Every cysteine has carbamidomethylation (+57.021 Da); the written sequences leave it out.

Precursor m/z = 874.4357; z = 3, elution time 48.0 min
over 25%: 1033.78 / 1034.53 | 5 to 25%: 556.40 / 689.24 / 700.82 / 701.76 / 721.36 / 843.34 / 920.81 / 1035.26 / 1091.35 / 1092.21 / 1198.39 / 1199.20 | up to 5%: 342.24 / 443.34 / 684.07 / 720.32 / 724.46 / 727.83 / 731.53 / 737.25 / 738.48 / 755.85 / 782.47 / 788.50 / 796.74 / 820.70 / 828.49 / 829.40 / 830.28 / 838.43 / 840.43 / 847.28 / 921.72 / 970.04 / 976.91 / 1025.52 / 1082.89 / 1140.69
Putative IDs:
- LLDVDPETPLEPSPAEAASQREEK	0.90
Modified residues: none; Chemical formula: C112H181N29O43; Theoretical neutral mass: 2620.2868 Da; Precursor mass error: -0.6 ppm; Bonds covered: 7 of 23; Species: Trypanosoma cruzi; Precursor neutral mass: 2620.285 Da; Order not fixed by the main ion series: L1-D3, P6-E7, T8-E11, P12-A17, A18-S19, Q20-K24
Interpreted peaks:
342.24: b3
556.40: b5
689.24: y5
700.82: y13 2+
782.47: b7
847.28: y7
1033.78: y19 2+
1091.35: y20 2+
1140.69: y21 2+

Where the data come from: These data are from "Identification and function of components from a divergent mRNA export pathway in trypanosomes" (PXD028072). The sample derives from Trypanosoma cruzi Dm28c. Sample details: strain: Dm28c; genotype: wild type. Proteolytic enzyme: trypsin. Mass spectrometer used: LTQ Orbitrap XL ETD. Fragment tolerance: 0.5 m/z.